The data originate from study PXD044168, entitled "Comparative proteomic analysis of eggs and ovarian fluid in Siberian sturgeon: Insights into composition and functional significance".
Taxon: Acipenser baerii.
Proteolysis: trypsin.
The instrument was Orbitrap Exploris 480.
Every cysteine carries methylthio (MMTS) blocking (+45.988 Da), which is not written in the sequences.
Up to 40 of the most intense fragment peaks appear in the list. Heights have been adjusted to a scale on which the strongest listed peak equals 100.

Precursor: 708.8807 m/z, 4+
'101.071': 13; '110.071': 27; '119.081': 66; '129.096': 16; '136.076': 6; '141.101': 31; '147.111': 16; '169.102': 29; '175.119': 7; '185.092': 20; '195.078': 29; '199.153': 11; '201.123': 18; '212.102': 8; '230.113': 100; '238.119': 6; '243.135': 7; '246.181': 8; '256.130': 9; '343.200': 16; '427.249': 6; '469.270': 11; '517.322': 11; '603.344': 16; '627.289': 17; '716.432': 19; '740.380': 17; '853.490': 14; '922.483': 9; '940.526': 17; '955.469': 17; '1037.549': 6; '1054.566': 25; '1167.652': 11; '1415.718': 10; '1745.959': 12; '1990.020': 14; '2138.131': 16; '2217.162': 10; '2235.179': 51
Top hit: TQLSPAPTGSFHISQLLNSHIQTQVK
Conf.: almost certain
Modifications: none
Molecular formula: C125H202N36O39
Calculated mass: 2831.4930 Da
Intensity explained: 62%
Bonds covered: 13 of 25
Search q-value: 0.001
Residues whose order the peaks leave open: T1-Q2, S4-A6, T8-F11, H12-L16, Q22-Q24
Ion assignments: 147.11 (y1), 246.18 (y2), 603.34 (y5), 716.43 (y6), 853.49 (y7), 427.25 (y7²⁺), 940.53 (y8), 1054.57 (y9), 1167.65 (y10), 1745.96 (y15), 2138.13 (y19), 2235.18 (y20), 230.11 (b2), 343.20 (b3), 1037.55 (y9-NH3), 2217.16 (y20-H2O), 212.10 (b2-H2O), 185.09 (int(SP)), 201.12 (int(LS)), 238.12 (int(SPA-H2O)), 256.13 (int(SPA)), 627.29 (int(PTGSFH)), 101.07 (Q immonium), 110.07 (H immonium)